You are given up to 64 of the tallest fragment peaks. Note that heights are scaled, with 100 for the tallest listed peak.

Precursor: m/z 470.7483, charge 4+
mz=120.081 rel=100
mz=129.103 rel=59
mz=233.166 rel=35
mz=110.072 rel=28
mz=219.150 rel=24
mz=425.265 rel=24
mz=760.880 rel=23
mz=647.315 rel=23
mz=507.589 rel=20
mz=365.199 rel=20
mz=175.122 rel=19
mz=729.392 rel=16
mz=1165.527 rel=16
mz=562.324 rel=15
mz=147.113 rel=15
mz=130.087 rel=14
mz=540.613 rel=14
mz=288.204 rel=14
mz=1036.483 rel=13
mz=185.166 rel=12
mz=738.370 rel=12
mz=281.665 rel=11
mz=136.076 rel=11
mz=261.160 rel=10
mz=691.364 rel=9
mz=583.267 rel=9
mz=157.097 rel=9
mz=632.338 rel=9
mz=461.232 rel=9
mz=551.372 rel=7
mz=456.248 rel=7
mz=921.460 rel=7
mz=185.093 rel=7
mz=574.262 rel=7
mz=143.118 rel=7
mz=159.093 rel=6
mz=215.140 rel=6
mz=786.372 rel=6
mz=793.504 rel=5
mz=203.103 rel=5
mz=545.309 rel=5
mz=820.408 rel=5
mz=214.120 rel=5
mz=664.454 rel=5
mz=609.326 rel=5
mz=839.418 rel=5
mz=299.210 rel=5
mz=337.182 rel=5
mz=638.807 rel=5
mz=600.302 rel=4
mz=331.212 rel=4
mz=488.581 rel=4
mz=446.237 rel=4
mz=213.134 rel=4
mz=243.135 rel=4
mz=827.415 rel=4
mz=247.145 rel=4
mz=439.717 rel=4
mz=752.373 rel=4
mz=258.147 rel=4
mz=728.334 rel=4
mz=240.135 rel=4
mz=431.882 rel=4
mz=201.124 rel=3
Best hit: IFVGGIKEDTEEHHLR, 0.50 or LFVGGIKEDTEEHHLR, 0.50
These differ only by I and L, which have the same mass.
Annotation (top candidate): 175.122 -> y1, 288.204 -> y2, 425.265 -> y3, 213.134 -> y3(2+), 562.324 -> y4, 281.665 -> y4(2+), 691.364 -> y5, 820.408 -> y6, 921.460 -> y7, 461.232 -> y7(2+), 1036.483 -> y8, 1165.527 -> y9, 583.267 -> y9(2+), 647.315 -> y10(2+), 431.882 -> y10(3+), 488.581 -> y12(3+), 760.880 -> y13(2+), 507.589 -> y13(3+), 540.613 -> y14(3+), 261.160 -> b2, 337.182 -> y5-18(2+), 574.262 -> y9-18(2+), 638.807 -> y10-17(2+), 752.373 -> y13-17(2+), 233.166 -> a2, 129.103 -> VG-28 internal, 157.097 -> VG internal, 214.120 -> VGG internal, 219.150 -> FV-28 internal, 240.135 -> KE-18 internal, 247.145 -> FV internal, 258.147 -> KE internal, 299.210 -> GIK internal, 110.072 -> Imm-H, 120.081 -> Imm-F

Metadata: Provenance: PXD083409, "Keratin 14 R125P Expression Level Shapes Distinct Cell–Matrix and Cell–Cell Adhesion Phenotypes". Sample organism: Homo sapiens. The sample: material: integrin adhesion complexes from keratinocytes; time: 72 h culture; extract: DTBP-crosslinked integrin adhesion complex isolation, in-gel trypsin digestion. Proteins were digested with trypsin. Instrument for these spectra: Q Exactive HF.